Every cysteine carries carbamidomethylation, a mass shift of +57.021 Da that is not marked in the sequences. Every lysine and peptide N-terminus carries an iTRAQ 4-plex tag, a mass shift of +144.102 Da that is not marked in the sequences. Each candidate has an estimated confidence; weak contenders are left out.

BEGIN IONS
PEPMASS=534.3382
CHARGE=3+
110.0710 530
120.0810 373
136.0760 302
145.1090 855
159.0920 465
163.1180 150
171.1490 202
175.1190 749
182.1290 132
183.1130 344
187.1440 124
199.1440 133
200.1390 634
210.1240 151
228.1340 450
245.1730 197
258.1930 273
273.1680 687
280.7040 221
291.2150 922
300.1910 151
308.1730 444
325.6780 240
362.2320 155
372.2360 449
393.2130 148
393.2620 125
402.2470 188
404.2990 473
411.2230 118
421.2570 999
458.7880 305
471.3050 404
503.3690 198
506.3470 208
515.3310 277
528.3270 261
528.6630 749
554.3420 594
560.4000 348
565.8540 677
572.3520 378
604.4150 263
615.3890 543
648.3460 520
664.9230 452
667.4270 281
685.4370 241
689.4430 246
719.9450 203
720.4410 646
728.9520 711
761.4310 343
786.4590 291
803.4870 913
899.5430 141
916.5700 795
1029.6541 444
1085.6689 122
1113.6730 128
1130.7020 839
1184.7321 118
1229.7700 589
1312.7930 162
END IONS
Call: QVVTLLNELKR
ID confidence: 99%
Modified residues: only the fixed ones | Mass error: +0.8 ppm | Share of listed intensity explained: 59% | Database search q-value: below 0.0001 | Observed mass: 1599.993 Da
Marked peaks: 175.1190 is y1, 560.4000 is y3, 280.7040 is y3++, 689.4430 is y4, 803.4870 is y5, 402.2470 is y5++, 916.5700 is y6, 458.7880 is y6++, 1029.6541 is y7, 515.3310 is y7++, 1130.7020 is y8, 565.8540 is y8++, 1229.7700 is y9, 615.3890 is y9++, 664.9230 is y10++, 273.1680 is b1, 372.2360 is b2, 471.3050 is b3, 572.3520 is b4, 685.4370 is b5, 786.4590 is y5-NH3, 899.5430 is y6-NH3, 1113.6730 is y8-NH3, 554.3420 is b4-H2O, 667.4270 is b5-H2O, 245.1730 is a1, 528.6630 is precursor-NH3+++, 171.1490 is int. VV-CO, 199.1440 is int. VV, 200.1390 is int. LN-CO, 228.1340 is int. LN, 300.1910 is int. VVT, 145.1090 is whole tag

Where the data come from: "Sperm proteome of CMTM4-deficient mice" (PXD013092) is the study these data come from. Sample species: Mus musculus. Sample conditions: material: sperm; itraq mix: Cmtm4 knockout and wild type. The digesting enzyme was trypsin. Mass spectrometer used: Q Exactive.